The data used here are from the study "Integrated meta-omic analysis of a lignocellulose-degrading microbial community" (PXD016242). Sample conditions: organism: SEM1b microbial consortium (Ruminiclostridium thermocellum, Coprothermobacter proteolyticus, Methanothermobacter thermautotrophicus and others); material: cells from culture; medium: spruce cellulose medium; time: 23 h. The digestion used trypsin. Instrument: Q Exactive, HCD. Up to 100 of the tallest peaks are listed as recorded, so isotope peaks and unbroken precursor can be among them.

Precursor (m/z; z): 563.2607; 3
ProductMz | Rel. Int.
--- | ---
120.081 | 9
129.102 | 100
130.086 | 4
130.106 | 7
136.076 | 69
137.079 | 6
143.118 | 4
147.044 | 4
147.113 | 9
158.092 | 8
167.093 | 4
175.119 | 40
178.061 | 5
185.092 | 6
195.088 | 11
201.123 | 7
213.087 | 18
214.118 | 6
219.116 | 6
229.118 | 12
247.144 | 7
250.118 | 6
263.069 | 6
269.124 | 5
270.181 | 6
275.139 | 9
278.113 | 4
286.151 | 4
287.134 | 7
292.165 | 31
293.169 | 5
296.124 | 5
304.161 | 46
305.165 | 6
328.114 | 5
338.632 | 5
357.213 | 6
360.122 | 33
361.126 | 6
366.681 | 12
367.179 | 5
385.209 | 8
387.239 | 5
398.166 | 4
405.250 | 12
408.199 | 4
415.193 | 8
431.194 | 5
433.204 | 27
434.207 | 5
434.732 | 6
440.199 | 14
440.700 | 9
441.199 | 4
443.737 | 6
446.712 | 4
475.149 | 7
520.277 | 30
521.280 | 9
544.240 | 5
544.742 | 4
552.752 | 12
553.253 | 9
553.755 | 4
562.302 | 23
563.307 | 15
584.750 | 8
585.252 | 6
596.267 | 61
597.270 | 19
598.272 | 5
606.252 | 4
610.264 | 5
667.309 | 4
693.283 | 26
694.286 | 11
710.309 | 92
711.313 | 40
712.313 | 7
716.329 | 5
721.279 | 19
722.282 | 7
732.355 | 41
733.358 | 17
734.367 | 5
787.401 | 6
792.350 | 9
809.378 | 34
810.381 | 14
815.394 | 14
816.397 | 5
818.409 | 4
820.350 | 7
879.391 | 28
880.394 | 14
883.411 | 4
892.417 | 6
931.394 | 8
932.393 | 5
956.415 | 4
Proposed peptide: YKIDPDM(+15.99)VNYEER (firm)
PTMs: oxidation on M7 | Monoisotopic mass: 1686.7559 Da | Intensity explained: 74% | Bond coverage: 10 of 12 | Organism: Thermoclostridium stercorarium | Measured neutral mass: 1686.760 Da
Peak labels:
* 136.076 = Y immonium
* 137.079 = Y immonium 13C
* 158.092 = y1-NH3
* 175.119 = y1
* 185.092 = internal DP-CO
* 201.123 = internal ID-CO
* 213.087 = internal DP
* 214.118 = internal VN
* 229.118 = internal ID
* 250.118 = internal NY-CO
* 263.069 = internal DM(+15.99)
* 275.139 = b2-NH3
* 278.113 = internal NY
* 286.151 = y2-H2O
* 287.134 = y2-NH3
* 292.165 = b2
* 293.169 = b2 13C
* 304.161 = y2
* 305.165 = y2 13C
* 328.114 = internal DPD
* 357.213 = internal KID
* 360.122 = internal PDM(+15.99)
* 361.126 = internal PDM(+15.99) 13C
* 366.681 = b6 2+
* 367.179 = b6 2+ 13C
* 387.239 = b3-H2O
* 405.250 = b3
* 415.193 = y3-H2O
* 431.194 = b7-H2O 2+
* 433.204 = y3
* 434.207 = y3 13C
* 440.199 = b7 2+
* 440.700 = b7 2+ 13C
* 441.199 = internal IDPD
* 475.149 = internal DPDM(+15.99)
* 520.277 = b4
* 521.280 = b4 13C
* 552.752 = y9-CH4SO 2+
* 553.253 = y9-CH4SO 2+ 13C
* 553.755 = y9-CH4SO 2+ 13C2
* 584.750 = y9 2+
* 585.252 = y9 2+ 13C
* 596.267 = y4
* 597.270 = y4 13C
* 598.272 = y4 13C2
* 693.283 = y5-NH3
* 694.286 = y5-NH3 13C
* 710.309 = y5
* 711.313 = y5 13C
* 712.313 = y5 13C2
* 732.355 = b6
* 733.358 = b6 13C
* 734.367 = b6 13C2
* 792.350 = y6-NH3
* 809.378 = y6
* 810.381 = y6 13C
* 815.394 = b7-CH4SO
* 816.397 = b7-CH4SO 13C
* 879.391 = b7
* 880.394 = b7 13C
* 892.417 = y7-CH4SO
* 956.415 = y7